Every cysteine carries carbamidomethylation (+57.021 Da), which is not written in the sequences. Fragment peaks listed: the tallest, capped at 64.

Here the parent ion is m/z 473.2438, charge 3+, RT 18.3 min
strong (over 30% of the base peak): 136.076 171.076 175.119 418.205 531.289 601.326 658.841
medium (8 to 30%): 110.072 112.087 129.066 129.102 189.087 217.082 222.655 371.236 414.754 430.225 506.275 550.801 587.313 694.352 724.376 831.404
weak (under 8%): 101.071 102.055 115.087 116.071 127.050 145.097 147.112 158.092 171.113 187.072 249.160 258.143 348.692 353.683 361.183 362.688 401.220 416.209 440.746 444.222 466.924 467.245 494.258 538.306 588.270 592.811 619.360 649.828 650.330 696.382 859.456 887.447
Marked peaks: 136.076 is Y immonium; 418.205 is y4; 601.326 is y10^2; 531.289 is y5; 175.119 is y1; 658.841 is y11^2; 724.376 is b6; 217.082 is b2; 189.087 is a2; 587.313 is b5; 110.072 is H immonium; 550.801 is y9^2; 694.352 is y6; 112.087 is R-NH3 immonium; 831.404 is y7; 444.222 is b7^2; 158.092 is y1-NH3; 592.811 is y10-NH3^2; 171.113 is internal-IG; 696.382 is a6; 494.258 is y8^2; 362.688 is b6^2; 416.209 is y7^2; 650.330 is y11-NH3^2; 649.828 is y11-H2O^2; 361.183 is y3; 102.055 is E immonium; 401.220 is y10^3; 187.072 is internal-GE; 467.245 is prec-H2O^3; 353.683 is b6-H2O^2
Putative peptide: TDTLRHYIGGER 0.99
Modified residues: none
Formula: C60H96N20O20
Calculated mass: 1416.7110 Da
Share of listed intensity explained: 75%
Bonds covered: 10 of 11
Protein's organism: Caulobacter vibrioides
Order not shown by the fragments: G10-E11

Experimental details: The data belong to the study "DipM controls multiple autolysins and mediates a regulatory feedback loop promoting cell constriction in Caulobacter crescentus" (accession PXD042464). Sampled organism(s): Caulobacter vibrioides. Sample details: strain: NA1000 derivative; material: cells; extract: anti-FLAG co-immunoprecipitation after formaldehyde crosslinking. The peptides come from proteins digested with trypsin. The measurements used Q Exactive Plus as the mass spectrometer and HCD for fragmentation.